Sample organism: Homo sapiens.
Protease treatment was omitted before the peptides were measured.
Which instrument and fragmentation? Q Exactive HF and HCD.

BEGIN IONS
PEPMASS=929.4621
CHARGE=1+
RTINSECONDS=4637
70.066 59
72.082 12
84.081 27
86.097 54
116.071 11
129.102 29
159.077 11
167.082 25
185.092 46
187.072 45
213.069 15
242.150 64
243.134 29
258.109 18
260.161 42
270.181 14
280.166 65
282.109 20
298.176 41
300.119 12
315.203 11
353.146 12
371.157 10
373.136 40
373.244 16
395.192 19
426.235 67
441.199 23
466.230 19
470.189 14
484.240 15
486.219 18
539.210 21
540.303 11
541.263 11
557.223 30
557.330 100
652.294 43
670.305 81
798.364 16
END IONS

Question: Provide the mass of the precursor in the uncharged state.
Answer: First m/z − 1.00728, then × 1: 928.455 Da.

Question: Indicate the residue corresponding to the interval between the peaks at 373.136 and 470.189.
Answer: The gap is 97.053, which matches proline (P), residue mass 97.053.

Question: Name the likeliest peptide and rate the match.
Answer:
1. GEADPSIQL [99%]

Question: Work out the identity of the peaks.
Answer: 557.330 is y5; 670.305 is b7; 426.235 is PSIQ internal; 280.166 is PSI-H2O internal; 242.150 is y2-H2O; 70.066 is P immonium; 86.097 is L/I immonium; 185.092 is PS internal; 187.072 is b2; 652.294 is b7-H2O; 260.161 is y2; 298.176 is PSI internal; 373.136 is b4; 557.223 is b6; 167.082 is PS-H2O internal; 539.210 is b6-H2O; 282.109 is DPS-H2O internal; 258.109 is b3; 373.244 is y3; 798.364 is b8; 470.189 is b5; 300.119 is DPS internal; 159.077 is a2; 540.303 is y5-NH3; 371.157 is ADPS internal

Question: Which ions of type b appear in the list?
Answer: b2, b3, b4, b5, b6, b7 and b8.

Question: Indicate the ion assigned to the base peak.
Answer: Peak at m/z 557.330, assigned y5: the last 5 residues (PSIQL), charge 1+.